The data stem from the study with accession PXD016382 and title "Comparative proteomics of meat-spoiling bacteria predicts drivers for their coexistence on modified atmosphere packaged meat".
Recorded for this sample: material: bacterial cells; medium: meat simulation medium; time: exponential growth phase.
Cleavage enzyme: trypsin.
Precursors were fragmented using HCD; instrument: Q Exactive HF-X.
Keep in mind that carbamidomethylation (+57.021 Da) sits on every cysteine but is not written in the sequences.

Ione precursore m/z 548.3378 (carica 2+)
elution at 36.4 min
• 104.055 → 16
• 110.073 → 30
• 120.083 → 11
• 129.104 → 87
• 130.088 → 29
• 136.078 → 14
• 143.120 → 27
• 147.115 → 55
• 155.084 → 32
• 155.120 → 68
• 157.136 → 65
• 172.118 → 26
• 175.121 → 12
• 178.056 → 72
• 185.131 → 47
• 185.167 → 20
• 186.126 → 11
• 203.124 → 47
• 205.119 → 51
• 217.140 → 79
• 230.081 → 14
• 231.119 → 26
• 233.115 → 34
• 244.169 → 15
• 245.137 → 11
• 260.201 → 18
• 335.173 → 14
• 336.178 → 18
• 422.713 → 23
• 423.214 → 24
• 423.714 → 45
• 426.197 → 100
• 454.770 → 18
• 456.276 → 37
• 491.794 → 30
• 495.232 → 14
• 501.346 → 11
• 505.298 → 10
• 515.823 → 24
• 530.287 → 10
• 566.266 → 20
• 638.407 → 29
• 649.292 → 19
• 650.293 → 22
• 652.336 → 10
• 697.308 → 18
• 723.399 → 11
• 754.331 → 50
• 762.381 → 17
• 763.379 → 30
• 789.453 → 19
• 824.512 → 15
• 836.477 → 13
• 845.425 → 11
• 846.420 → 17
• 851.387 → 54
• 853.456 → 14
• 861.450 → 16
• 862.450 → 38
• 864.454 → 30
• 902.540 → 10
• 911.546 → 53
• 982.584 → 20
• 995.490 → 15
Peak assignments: imm(H) at 110.073 | y1-H2O at 129.104 | y1-NH3 at 130.088 | y1 at 147.115 | a2 at 157.136 | b2 at 185.131 | a3 at 244.169 | y2 at 260.201 | y8 2+ at 456.276 | y9 2+ at 491.794 | y4 at 501.346 | y5 at 638.407 | y7 at 824.512 | b8 at 836.477 | y8 at 911.546 | y9 at 982.584
Proposed peptides:
* LASSVHQLLK | almost certain, 99%
Chemical formula: C49H86N14O14 | Cleavages seen: 7 of 9 | Order not shown by the fragments: S4-V5, Q7-L8
Probably mixed in: MIPGMATCSK, charge 2, m/z 548.26; its peaks: b2 at 245.137 | y4 at 495.232 | y5 at 566.266 | y6 at 697.308 | y7 at 754.331 | y8 at 851.387